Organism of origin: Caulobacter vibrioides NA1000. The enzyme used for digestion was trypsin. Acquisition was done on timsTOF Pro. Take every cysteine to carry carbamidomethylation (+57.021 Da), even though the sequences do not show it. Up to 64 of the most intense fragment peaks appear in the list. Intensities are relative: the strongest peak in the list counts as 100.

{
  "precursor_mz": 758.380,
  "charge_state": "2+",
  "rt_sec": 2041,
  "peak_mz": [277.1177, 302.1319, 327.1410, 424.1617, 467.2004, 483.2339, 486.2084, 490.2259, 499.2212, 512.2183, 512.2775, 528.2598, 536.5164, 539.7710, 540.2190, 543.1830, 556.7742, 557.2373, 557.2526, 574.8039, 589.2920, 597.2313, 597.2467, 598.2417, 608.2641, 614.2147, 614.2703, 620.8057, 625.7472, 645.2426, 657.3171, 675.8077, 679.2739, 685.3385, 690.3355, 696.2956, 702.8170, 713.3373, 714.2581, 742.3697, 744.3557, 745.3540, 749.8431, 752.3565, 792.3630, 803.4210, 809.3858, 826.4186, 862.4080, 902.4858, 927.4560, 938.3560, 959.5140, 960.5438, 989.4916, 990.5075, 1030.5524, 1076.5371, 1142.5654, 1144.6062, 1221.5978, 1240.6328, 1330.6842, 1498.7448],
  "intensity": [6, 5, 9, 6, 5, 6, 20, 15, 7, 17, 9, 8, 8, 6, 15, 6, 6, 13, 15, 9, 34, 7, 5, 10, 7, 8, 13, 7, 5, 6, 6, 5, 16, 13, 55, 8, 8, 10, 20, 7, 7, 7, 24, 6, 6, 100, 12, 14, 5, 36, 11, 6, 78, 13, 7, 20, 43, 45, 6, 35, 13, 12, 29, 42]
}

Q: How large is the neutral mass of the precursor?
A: The expression (m/z − 1.00728) × 2 evaluates to 1514.745 Da.

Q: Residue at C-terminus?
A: Arginine, R.

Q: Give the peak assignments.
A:
  490.2259 y4
  589.2920 y5
  690.3355 y6
  803.4210 y7
  902.4858 y8
  959.5140 y9
  1030.5524 y10
  1144.6062 y11
  1330.6842 y12
  486.2084 b4
  557.2526 b5
  614.2703 b6
  713.3373 b7
  826.4186 b8
  927.4560 b9
  657.3171 y12-NH3^2
  540.2190 b5-NH3
  597.2467 b6-NH3
  809.3858 b8-NH3
  685.3385 a7

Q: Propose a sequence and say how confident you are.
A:
#1 ANWNAGVLTVDEAR 0.99

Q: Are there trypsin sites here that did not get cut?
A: No, none.

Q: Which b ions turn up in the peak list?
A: b4, b5, b6, b7, b8 and b9.

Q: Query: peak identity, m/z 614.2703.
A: m/z 614.2703 corresponds to b6, i.e. the first 6 residues (ANWNAG), charge 1+.